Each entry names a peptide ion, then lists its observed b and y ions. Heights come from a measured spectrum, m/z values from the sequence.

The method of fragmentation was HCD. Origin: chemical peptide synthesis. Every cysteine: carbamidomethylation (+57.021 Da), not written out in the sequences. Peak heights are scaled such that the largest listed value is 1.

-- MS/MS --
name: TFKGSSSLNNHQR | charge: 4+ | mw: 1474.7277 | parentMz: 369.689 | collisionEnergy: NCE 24
m/z|I(rel)|Annotation
175.119|0.236|y1+
220.622|0.108|y3++
303.178|0.396|y2+
334.665|0.224|y5++
391.207|0.320|y6++
409.878|0.562|y11+++
434.723|0.674|y7++
440.236|0.245|y3+
458.901|0.637|y12+++
478.239|0.285|y8++
550.266|1.000|y10++
554.279|0.177|y4+
614.313|0.178|y11++
668.322|0.332|y5+

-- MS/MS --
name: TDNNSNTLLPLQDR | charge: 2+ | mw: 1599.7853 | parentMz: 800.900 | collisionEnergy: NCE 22
m/z|I(rel)|Annotation
175.119|0.017|y1+
217.082|0.008|b2+
290.146|0.036|y2+
331.125|0.012|b3+
418.204|0.040|y3+
445.168|0.034|b4+
531.289|0.014|y4+
532.200|0.032|b5+
628.341|1.000|y5+
635.841|0.003|y11++
646.243|0.021|b6+
692.863|0.029|y12++
741.425|0.225|y6+
747.290|0.024|b7+
750.376|0.003|y13++
854.509|0.071|y7+
860.374|0.044|b8+
955.557|0.026|y8+
973.458|0.124|b9+
1069.600|0.035|y9+
1156.632|0.026|y10+
1183.595|0.006|b11+
1270.675|0.011|y11+
1311.654|0.005|b12+
1384.718|0.001|y12+
1426.681|0.002|b13+

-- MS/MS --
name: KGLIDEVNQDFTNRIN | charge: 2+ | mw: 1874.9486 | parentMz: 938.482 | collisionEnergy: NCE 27
m/z|I(rel)|Annotation
133.061|0.012|y1+
186.124|0.044|b2+
246.145|0.028|y2+
299.208|0.196|b3+
402.246|0.081|y3+
412.292|0.402|b4+
516.289|0.135|y4+
527.319|0.562|b5+
617.337|0.192|y5+
656.361|0.207|b6+
755.430|0.356|b7+
764.405|0.592|y6+
815.913|0.609|b14++
869.473|0.150|b8+
872.455|1.000|b15++
874.434|0.152|y15++
879.432|0.262|y7+
997.531|0.113|b9+
1007.490|0.210|y8+
1112.558|0.342|b10+
1121.533|0.511|y9+
1220.602|0.229|y10+
1259.627|0.055|b11+
1349.644|0.201|y11+
1360.674|0.034|b12+
1464.671|0.128|y12+

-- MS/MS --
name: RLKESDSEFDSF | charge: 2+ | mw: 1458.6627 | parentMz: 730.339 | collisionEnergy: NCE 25
m/z|I(rel)|Annotation
166.086|0.092|y1+
253.118|0.202|y2+
270.192|0.029|b2+
365.198|0.005|b6++
368.145|0.040|y3+
398.287|0.037|b3+
408.714|0.005|b7++
473.235|0.082|b8++
515.214|0.054|y4+
527.330|0.049|b4+
546.770|0.159|b9++
604.283|1.000|b10++
614.362|0.021|b5+
644.256|0.009|y5+
647.799|0.445|b11++
729.389|0.118|b6+
816.421|0.040|b7+
846.315|0.003|y7+
933.347|0.007|y8+
945.464|0.160|b8+
1062.390|0.006|y9+
1092.532|0.105|b9+
1190.485|0.012|y10+
1207.559|0.135|b10+
1294.591|0.019|b11+

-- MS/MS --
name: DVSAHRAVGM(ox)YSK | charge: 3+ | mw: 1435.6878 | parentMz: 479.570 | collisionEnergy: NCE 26
m/z|I(rel)|Annotation
147.113|0.021|y1+
215.103|0.107|b2+
234.145|0.009|y2+
302.135|0.018|b3+
333.670|0.017|b6++
369.188|0.015|b7++
397.208|0.007|y3+
418.722|0.015|b8++
464.239|0.032|y8++
532.769|0.083|y9++
544.244|0.013|y4+
568.287|0.096|y10++
601.265|0.023|y5+
602.282|0.023|b11++
611.803|1.000|y11++
645.798|0.021|b12++
661.338|0.013|y12++
666.332|0.036|b6+